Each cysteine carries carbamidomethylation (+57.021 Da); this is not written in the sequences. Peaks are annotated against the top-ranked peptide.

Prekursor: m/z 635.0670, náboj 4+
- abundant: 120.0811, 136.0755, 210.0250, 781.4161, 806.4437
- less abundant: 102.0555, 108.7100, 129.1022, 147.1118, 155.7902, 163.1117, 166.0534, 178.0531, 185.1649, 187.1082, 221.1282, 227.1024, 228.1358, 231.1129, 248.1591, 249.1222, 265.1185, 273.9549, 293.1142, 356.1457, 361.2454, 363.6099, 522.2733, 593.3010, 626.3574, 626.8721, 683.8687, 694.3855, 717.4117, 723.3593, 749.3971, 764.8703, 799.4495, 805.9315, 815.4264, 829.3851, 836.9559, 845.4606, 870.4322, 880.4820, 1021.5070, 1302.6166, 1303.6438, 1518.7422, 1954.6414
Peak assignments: [(781.4161, "y7"), (120.0811, "Imm-F"), (136.0755, "Imm-Y"), (694.3855, "y6"), (129.1022, "y1-18"), (717.4117, "y7-64"), (102.0555, "Imm-E"), (248.1591, "y2"), (356.1457, "int PEE"), (829.3851, "b14^2"), (1021.5070, "y18-18^2"), (187.1082, "b2"), (764.8703, "b13^2"), (361.2454, "y3"), (1302.6166, "b11"), (147.1118, "y1"), (880.4820, "y8")]
First choice: VSYKGEDKTFFPEEVSSM(ox)VLTK
Certainty: 90%
Mods: oxidation on M18; Calculated mass: 2536.2407 Da; Precursor mass error: -0.7 ppm; Matched intensity: 39%; Backbone bonds with an ion: 9 of 21; Residues the ladder does not order: V1-S2, Y3-F11, P12-E13, S17-V19

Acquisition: Protein cleavage by trypsin. Fragmentation: HCD; instrument: Q Exactive.